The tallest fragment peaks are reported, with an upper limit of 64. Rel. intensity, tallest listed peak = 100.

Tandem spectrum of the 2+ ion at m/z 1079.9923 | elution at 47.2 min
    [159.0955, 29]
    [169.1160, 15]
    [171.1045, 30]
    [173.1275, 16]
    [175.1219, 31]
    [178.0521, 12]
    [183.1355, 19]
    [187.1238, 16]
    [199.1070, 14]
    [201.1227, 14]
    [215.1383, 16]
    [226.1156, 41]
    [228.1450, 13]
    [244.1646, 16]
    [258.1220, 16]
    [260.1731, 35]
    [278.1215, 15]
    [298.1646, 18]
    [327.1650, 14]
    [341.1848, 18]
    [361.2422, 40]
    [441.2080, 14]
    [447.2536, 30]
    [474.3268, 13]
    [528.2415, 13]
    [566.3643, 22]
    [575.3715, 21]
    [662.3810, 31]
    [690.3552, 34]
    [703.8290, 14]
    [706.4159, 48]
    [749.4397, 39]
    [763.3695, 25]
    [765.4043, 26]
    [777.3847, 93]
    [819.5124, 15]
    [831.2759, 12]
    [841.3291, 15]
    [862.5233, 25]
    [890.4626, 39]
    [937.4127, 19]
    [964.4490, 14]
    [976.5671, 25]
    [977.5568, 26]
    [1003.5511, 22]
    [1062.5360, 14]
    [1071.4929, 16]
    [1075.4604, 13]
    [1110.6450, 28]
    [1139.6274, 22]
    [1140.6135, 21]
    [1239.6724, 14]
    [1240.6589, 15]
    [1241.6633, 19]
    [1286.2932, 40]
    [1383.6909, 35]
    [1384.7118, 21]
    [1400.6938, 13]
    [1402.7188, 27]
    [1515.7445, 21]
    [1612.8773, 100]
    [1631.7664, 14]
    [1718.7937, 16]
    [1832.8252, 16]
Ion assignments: 361.2422 y3 | 474.3268 y4 | 575.3715 y5 | 749.4397 y7 | 862.5233 y8 | 977.5568 y9 | 1140.6135 y10 | 1241.6633 y11 | 1631.7664 y14 | 1718.7937 y15 | 1832.8252 y16 | 199.1070 b2 | 327.1650 b3 | 441.2080 b4 | 528.2415 b5 | 1383.6909 y12-H2O | 1071.4929 parent-NH3++
ID: TPQNSDDC(cam)TYN(deam)LSSTLTLK (50%)
Precursor neutral mass: 2157.970 Da

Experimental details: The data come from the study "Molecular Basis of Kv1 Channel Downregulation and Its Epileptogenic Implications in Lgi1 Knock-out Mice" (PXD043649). Sample from Mus musculus. Recorded for this sample: extract: anti-Kv1.2 immunoprecipitate (CHAPS-solubilised). Proteolysis was carried out with trypsin. MS/MS acquired on Q Exactive.